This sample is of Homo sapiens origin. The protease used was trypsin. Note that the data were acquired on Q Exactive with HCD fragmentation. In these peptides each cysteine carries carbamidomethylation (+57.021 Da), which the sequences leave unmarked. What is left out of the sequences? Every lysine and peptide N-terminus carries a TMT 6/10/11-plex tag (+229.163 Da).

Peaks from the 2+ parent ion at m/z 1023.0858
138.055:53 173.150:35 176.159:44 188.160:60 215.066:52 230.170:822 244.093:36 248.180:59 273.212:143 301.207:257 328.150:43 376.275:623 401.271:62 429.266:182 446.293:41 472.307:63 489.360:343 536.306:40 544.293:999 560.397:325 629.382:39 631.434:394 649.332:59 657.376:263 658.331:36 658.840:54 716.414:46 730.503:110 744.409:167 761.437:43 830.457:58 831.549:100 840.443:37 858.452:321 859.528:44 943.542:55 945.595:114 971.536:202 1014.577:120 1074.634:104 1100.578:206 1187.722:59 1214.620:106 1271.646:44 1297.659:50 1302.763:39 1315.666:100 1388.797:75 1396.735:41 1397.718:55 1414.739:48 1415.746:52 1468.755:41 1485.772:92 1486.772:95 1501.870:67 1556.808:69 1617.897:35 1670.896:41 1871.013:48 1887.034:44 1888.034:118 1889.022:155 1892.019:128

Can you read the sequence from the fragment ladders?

The precursor is at m/z 1023.0858, its charge is 2+, and its neutral mass is 2044.157 Da.

y series from the C-terminal end, starting value H2O + H+ (19.018):
y1 376.275: +357.257 = K(+229.16)
y2 489.360: +113.085 = L/I
y3 560.397: +71.037 = A
y4 631.434: +71.037 = A
y5 730.503: +99.069 = V
y6 831.549: +101.046 = T
y7 945.595: +114.046 = N
y8 1074.634: +129.039 = E
y9 1187.722: +113.088 = L/I
y11 1388.797: +201.075 = tentatively N + S, order unknown
y12 1501.870: +113.073 = L/I
Taking the last y ion from MH+ leaves 543.29 = tentatively Q + W, after taking off the terminal +229.16, order unknown

Stepping through the b ions from the N-terminus, beginning from a proton (1.007):
b1 301.207: +300.200 = A with the terminal +229.16
b2 429.266: +128.059 = Q
b3 544.293: +115.027 = D
b4 657.376: +113.083 = L/I
b5 744.409: +87.033 = S
b6 858.452: +114.043 = N
b7 971.536: +113.084 = L/I
b8 1100.578: +129.042 = E
b9 1214.620: +114.042 = N
b10 1315.666: +101.046 = T
b11 1414.739: +99.073 = V
b12 1485.772: +71.033 = A
b13 1556.808: +71.036 = A
From the last b ion to the whole peptide (MH+, less water): 470.35 = tentatively K(+229.16) + L/I, order unknown

AQDLSNLENTVAALK, calculated mass 2044.157 Da, is the peptide that was matched. The mass differences alone cannot distinguish L from I.

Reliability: 0.99
Identified fragments: 230.170 (cleaved tag); 244.093 (int(QD)); 273.212 (a1); 301.207 (b1); 376.275 (y1); 401.271 (a2); 429.266 (b2); 489.360 (y2); 544.293 (b3); 560.397 (y3); 629.382 (a4); 631.434 (y4); 657.376 (b4); 716.414 (a5); 730.503 (y5); 744.409 (b5); 830.457 (a6); 831.549 (y6); 840.443 (b6-18); 858.452 (b6); 943.542 (a7); 945.595 (y7); 971.536 (b7); 1014.577 (p-17^2); 1074.634 (y8); 1100.578 (b8); 1187.722 (y9); 1214.620 (b9); 1297.659 (b10-18); 1315.666 (b10); 1388.797 (y11); 1396.735 (b11-18); 1397.718 (b11-17); 1414.739 (b11); 1415.746 (b11 isotope); 1468.755 (b12-17); 1485.772 (b12); 1486.772 (b12 isotope); 1501.870 (y12); 1556.808 (b13)